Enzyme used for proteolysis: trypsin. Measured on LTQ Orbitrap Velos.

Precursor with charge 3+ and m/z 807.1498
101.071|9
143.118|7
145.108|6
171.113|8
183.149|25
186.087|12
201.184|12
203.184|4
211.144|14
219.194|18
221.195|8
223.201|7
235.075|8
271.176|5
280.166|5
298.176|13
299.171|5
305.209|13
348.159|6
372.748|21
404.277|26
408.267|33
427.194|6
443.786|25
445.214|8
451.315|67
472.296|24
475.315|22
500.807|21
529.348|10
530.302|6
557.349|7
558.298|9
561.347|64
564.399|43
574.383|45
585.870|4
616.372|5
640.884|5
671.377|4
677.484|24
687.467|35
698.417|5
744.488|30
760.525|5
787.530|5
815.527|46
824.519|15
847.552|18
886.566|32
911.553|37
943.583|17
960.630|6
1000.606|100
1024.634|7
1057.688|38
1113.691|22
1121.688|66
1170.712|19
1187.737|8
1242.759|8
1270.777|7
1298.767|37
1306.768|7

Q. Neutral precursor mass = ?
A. 2418.428 Da, found by subtracting 1.00728 from the m/z and multiplying the difference by 3.

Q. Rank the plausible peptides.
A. (+304.21)-VAVLGAAGGIGQPLSM(+15.99)LLK(+304.21)
Confidence in the match: high, 99%

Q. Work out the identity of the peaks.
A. 451.315 is y1, 564.399 is y2, 677.484 is y3, 824.519 is y4, 911.553 is y5, 1024.634 is y6, 1121.688 is y7, 561.347 is y7^2, 1306.768 is y9, 404.277 is b1, 475.315 is b2, 574.383 is b3, 687.467 is b4, 744.488 is b5, 815.527 is b6, 886.566 is b7, 943.583 is b8, 1000.606 is b9, 1113.691 is b10, 1170.712 is b11, 1298.767 is b12, 760.525 is y4-CH4SO, 847.552 is y5-CH4SO, 960.630 is y6-CH4SO, 1057.688 is y7-CH4SO, 529.348 is y7-CH4SO^2, 616.372 is y8-H2O^2, 787.530 is a6, 1270.777 is a12, 143.118 is AV-CO internal, 171.113 is AV internal, 183.149 is PL-CO internal, 186.087 is GQ internal, 211.144 is PL internal, 235.075 is SM(+15.99) internal, 280.166 is PLS-H2O internal, 298.176 is PLS internal, 299.171 is IGQ internal, 348.159 is LSM(+15.99) internal, 558.298 is PLSM(+15.99)L internal, 671.377 is PLSM(+15.99)LL internal, 101.071 is imm(Q), 305.209 is cleaved tag

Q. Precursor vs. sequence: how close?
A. theoretical_mz=807.1571; error=-9.0 ppm.